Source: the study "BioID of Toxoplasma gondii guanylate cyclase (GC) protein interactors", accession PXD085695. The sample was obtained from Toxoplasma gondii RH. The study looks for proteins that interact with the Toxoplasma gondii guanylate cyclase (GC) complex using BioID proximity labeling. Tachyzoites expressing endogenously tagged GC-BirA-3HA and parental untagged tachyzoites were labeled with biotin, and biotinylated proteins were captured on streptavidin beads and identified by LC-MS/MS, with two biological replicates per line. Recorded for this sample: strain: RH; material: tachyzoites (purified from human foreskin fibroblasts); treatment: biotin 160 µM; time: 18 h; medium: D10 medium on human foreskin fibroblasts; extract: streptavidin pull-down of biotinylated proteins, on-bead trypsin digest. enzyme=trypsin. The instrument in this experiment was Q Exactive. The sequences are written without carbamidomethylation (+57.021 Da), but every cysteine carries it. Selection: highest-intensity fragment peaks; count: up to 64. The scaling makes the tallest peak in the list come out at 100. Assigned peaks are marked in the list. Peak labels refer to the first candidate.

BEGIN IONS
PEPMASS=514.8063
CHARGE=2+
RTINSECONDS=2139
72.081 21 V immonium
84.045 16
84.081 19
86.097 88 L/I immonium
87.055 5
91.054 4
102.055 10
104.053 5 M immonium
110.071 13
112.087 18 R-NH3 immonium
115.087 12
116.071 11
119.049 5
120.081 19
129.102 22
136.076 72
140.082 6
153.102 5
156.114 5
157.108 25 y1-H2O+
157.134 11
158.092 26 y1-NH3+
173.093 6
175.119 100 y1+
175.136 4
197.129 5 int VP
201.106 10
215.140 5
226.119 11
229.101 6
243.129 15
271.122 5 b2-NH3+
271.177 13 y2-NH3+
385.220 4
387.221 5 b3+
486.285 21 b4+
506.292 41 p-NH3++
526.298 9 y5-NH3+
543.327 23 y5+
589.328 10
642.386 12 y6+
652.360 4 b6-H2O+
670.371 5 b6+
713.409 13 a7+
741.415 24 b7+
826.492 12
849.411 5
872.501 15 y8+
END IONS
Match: RMVVPSALR (99%)
Mods: none
Formula: C44H81N15O11S
Mass error: +1.9 ppm
Intensity explained: 60%
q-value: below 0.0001
From protein: 60s ribosomal protein L13a, putative (BN1205_085260, B9PT75)